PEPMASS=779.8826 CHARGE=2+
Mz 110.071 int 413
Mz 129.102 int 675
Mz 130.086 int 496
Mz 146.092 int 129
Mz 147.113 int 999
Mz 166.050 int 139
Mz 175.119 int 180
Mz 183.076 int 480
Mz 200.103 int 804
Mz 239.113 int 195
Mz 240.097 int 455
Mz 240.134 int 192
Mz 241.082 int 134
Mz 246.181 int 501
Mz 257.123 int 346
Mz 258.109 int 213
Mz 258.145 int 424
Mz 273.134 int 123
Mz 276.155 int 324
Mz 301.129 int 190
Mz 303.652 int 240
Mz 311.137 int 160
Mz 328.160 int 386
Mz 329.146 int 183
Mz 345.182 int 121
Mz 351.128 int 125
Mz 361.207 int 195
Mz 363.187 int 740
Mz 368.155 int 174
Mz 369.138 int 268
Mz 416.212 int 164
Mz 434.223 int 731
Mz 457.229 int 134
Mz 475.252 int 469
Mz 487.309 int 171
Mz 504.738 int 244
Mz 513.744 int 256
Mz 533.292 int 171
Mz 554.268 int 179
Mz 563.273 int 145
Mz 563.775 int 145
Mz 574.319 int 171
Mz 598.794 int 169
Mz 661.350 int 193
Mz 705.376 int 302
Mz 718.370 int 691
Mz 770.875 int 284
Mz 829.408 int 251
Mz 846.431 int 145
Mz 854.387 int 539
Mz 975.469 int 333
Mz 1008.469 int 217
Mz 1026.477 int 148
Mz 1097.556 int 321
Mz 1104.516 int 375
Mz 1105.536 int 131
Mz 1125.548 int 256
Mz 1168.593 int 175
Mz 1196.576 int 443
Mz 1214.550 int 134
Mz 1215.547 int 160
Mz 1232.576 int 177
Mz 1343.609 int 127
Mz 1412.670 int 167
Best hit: HYRGPAGDATVASEK
Confidence: 0.99
Modifications: none | Formula: C66H103N21O23 | Monoisotopic mass: 1557.7536 Da | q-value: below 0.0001 | Protein's organism: Homo sapiens | Order not shown by the fragments: H1-Y2, G4-D8, A9-T10
Peak annotations: y1 at 147.113, y2 at 276.155, y3 at 363.187, y4 at 434.223, y5 at 533.292, y7 at 705.376, b2 at 301.129, b3 at 457.229, b8 at 854.387, b10 at 1026.477, b10^2 at 513.744, b11 at 1125.548, b11^2 at 563.273, b12 at 1196.576, b12^2 at 598.794, y1-H2O at 129.102, y1-NH3 at 130.086, y2-H2O at 258.145, y4-H2O at 416.212, b10-H2O at 1008.469, b10-H2O^2 at 504.738, b11-H2O^2 at 554.268, a2 at 273.134, precursor-H2O^2 at 770.875, Imm-H at 110.071, b11^2 M+1 at 563.775
Looks chimeric with: AQQQEEQGSVNDVK (2+, m/z 780.37): b2 at 200.103, y2 at 246.181, b3 at 328.160, y3 at 361.207, y4 at 475.252, y5 at 574.319, y6 at 661.350, y7 at 718.370, y8 at 846.431, y9 at 975.469, y10 at 1104.516, y11 at 1232.576

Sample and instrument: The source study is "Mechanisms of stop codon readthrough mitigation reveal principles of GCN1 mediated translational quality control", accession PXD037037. Organisms in this study: Caenorhabditis elegans and Homo sapiens. Digestion enzyme: trypsin. The instrument in this experiment was Q Exactive HF; ions were fragmented by HCD.